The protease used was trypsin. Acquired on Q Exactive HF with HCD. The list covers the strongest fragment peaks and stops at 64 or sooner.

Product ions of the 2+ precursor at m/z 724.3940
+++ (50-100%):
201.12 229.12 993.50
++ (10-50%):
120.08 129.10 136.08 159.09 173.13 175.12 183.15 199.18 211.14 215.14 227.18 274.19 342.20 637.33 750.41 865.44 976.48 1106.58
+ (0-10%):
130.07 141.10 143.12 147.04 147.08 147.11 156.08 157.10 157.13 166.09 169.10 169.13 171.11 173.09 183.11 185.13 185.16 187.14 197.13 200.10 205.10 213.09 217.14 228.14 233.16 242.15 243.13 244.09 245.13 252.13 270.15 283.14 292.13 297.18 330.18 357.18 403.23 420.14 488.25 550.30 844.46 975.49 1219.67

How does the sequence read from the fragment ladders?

Converting the precursor at m/z 724.3940 (2+) to neutral mass gives 1446.773 Da.

y series, C-terminal residue first, counted from water plus a proton (19.018):
y1 175.12: +156.10 = R
y2 274.19: +99.07 = V
y3 403.23: +129.04 = E
y4 550.30: +147.07 = F
y5 637.33: +87.03 = S
y6 750.41: +113.08 = L/I
y7 865.44: +115.03 = D
y8 993.50: +128.06 = Q
y9 1106.58: +113.08 = L/I
y10 1219.67: +113.09 = L/I
Gap between the last y ion and the whole peptide (MH+): 228.11 = possibly D + L/I, or E + V, or M + P

b ions in order from the N-terminus, measured from a proton (1.007):
b2 229.12: +228.11 = possibly D + L/I, or E + V, or M + P
b3 342.20: +113.08 = L/I

Sequence with mass gaps: [228.11]LLQDLSFEVR. L = Leu or Ile.

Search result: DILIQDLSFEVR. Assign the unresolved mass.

228.11 Da is DI, whose residues add up to 228.111.
Calculated mass 1446.772 Da; observed 1446.773 Da.

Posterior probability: 0.99
Labelled peaks: imm F (120.08) | y1 (175.12) | int IL-28 (199.18) | a2 (201.12) | int IL (227.18) | b2 (229.12) | int IQ (242.15) | int QD (244.09) | y2 (274.19) | b3 (342.20) | int IQD (357.18) | y3 (403.23) | y8-18(2+) (488.25) | y4 (550.30) | y5 (637.33) | y6 (750.41) | y7 (865.44) | y8-18 (975.49) | y8-17 (976.48) | y8 (993.50) | y9 (1106.58) | y10 (1219.67)